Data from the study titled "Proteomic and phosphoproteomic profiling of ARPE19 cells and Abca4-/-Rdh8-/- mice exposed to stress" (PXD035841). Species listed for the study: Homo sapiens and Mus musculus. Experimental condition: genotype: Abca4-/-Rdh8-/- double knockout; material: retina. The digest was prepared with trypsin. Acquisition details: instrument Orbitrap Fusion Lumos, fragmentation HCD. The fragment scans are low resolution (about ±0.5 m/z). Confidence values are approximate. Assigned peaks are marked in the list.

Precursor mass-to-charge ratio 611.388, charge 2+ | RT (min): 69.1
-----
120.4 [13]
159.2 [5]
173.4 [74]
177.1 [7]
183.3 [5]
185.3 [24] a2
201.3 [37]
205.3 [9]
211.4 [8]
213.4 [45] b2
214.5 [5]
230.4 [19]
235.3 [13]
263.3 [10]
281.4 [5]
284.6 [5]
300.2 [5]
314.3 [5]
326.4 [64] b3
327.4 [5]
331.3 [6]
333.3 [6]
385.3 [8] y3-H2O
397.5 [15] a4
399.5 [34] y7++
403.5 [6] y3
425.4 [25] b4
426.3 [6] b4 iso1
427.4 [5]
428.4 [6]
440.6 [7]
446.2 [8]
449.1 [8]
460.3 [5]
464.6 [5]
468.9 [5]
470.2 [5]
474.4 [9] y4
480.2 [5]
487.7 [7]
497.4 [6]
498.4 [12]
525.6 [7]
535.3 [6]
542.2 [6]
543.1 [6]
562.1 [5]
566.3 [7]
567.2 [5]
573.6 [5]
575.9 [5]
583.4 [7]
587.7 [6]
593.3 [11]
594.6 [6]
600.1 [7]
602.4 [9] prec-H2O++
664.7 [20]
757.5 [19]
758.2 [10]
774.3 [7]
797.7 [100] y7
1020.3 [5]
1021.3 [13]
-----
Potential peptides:
#1 LVLVPLLANNR - 98%
Modifications: none; Elemental formula: C56H100N16O14; Theoretical neutral mass: 1220.7605 Da; Share of listed intensity explained: 41%; Bond coverage: 5 of 10; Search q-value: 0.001; Neutral mass: 1220.761 Da; Cleavage: one end was not made by the enzyme